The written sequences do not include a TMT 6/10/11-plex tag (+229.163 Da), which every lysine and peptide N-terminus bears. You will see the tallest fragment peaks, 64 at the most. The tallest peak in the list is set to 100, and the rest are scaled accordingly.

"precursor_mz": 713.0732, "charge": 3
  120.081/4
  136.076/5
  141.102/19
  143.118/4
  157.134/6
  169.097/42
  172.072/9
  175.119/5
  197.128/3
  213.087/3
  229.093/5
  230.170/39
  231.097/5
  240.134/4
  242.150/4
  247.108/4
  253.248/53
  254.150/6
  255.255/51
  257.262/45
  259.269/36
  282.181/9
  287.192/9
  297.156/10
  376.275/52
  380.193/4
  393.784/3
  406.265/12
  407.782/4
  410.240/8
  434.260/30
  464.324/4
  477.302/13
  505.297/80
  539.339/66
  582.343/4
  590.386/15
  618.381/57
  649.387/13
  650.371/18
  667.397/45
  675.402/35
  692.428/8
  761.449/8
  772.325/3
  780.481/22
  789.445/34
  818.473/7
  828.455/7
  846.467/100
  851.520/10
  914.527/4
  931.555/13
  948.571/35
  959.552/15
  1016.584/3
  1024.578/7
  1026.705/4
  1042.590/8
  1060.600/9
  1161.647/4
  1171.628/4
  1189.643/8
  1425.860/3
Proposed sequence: GFAIGNGLTEPAIQYK
Certainty: 99%
Lower-ranked matches: none in contention
Mods: only the fixed ones
Calculated monoisotopic mass: 2136.1985 Da
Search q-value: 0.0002
Organism: Pisum sativum
Assignments:
imm F: 120.08
imm Y: 136.08
int(PA-CO): 141.10
int(PA): 169.10
int(GN): 172.07
int(TE-H2O): 213.09
int(GNG): 229.09
whole tag: 230.17
int(TE): 231.10
int(IQ): 242.15
int(PAI): 282.18
b1: 287.19
y1: 376.28
a2: 406.27
int(PAIQ): 410.24
b2: 434.26
a3: 477.30
b3: 505.30
y2: 539.34
a4: 590.39
b4: 618.38
y3-H2O: 649.39
y3-NH3: 650.37
y3: 667.40
b5: 675.40
a6: 761.45
y4: 780.48
b6: 789.45
a7: 818.47
b7-H2O: 828.46
b7: 846.47
y5: 851.52
a8: 931.56
y6: 948.57
b8: 959.55
b9-H2O: 1042.59
b9: 1060.60
a10: 1161.65
b10-H2O: 1171.63
b10: 1189.64

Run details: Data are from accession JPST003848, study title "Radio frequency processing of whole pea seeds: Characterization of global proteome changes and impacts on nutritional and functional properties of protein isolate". Origin (species): Lathyrus oleraceus subsp. oleraceus. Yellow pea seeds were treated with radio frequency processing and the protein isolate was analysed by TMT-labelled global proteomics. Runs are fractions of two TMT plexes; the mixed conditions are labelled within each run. Conditions of this sample: material: seed protein isolate. Proteolytic enzyme: trypsin. The mass spectrometer was Q Exactive.